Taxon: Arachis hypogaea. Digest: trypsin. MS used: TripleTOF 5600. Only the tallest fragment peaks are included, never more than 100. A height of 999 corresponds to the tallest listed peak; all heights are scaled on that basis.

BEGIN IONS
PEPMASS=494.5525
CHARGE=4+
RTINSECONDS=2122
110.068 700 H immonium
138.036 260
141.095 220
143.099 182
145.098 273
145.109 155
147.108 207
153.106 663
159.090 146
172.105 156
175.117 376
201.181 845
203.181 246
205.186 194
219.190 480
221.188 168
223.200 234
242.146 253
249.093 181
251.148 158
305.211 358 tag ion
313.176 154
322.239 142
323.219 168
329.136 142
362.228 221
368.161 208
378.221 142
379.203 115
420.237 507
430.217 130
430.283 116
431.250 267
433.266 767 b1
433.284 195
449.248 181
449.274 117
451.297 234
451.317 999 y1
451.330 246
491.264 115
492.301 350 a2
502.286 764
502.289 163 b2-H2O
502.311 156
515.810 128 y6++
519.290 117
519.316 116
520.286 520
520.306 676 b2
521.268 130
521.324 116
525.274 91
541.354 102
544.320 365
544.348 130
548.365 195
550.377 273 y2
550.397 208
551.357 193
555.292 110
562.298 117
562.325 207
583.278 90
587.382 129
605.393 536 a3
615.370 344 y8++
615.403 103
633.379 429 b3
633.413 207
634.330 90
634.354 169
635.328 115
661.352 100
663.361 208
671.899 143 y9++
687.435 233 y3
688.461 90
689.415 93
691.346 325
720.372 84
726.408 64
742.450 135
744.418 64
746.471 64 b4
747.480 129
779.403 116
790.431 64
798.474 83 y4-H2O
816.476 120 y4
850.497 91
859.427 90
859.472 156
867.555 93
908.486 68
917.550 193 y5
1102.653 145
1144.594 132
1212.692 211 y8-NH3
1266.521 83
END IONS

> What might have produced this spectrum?
(itraq8)-QSLLQALTEHVK(itraq8)
Match confidence: almost certain
Runners-up: none found

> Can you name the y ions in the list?
y1, y2, y3, y4, y5, y6, y8 and y9.

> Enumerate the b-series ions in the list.
b1, b2, b3 and b4.

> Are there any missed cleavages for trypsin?
It has none.